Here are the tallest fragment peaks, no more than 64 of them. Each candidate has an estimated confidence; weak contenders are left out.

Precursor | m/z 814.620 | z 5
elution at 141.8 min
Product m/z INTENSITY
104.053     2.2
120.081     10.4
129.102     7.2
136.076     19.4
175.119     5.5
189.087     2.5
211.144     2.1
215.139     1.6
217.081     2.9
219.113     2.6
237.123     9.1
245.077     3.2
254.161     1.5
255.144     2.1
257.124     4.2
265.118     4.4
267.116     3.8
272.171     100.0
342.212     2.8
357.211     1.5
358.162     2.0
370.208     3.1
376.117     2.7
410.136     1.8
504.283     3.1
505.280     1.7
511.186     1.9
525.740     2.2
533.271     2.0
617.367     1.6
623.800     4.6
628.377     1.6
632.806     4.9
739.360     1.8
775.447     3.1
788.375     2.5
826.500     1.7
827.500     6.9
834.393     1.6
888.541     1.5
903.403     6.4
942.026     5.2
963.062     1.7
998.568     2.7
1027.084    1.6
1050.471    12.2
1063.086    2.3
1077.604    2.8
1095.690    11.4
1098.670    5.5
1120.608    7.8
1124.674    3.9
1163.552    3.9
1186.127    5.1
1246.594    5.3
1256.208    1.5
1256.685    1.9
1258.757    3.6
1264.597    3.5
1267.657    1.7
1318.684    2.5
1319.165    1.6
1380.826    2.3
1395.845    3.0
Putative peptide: DTSQDKLDFITYMDELTQC(cam)IGAKPSIPLLFIKDPR
Confidence in the match: 99%
Molecular formula: C182H290N44O57S2 | Calculated monoisotopic mass: 4068.0588 Da | Cleavages seen: 18 of 34 | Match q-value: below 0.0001 | Protein's organism: Mus musculus | Precursor neutral mass: 4068.064 Da | Order not fixed by the main ion series: S3-L7, Y12-L16, C19-I20, G21-K23, P24-I26, P27-L28, I31-D33
Peak assignments: y1 at 175.119; y2 at 272.171; y5 at 628.377; y6 at 775.447; y7 at 888.541; y9 at 1098.670; y12 at 1395.845; y15++ at 826.500; y17++ at 963.062; y18++ at 1027.084; y19++ at 1077.604; y34+++ at 1318.684; b2 at 217.081; b7 at 788.375; b8 at 903.403; b9 at 1050.471; b9++ at 525.740; b10 at 1163.552; b11 at 1264.597; b11++ at 632.806; y2-H2O at 254.161; y2-NH3 at 255.144; b11-H2O at 1246.594; b11-H2O++ at 623.800; a2 at 189.087; internal IP at 211.144; internal IT at 215.139; internal TY-CO at 237.123; internal DE at 245.077; internal TY at 265.118; internal DKL at 357.211; internal DEL at 358.162; internal MDE at 376.117; internal YMD at 410.136; internal KLDF at 504.283; internal TYMD at 511.186; imm M at 104.053; imm F at 120.081; imm Y at 136.076

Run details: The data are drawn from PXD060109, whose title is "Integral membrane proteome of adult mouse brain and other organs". The sample comes from Mus musculus. Sample conditions: genotype: wild type; material: kidney; extract: integral membrane fraction (carbonate-extracted); time: adult. The proteins underwent trypsin digestion.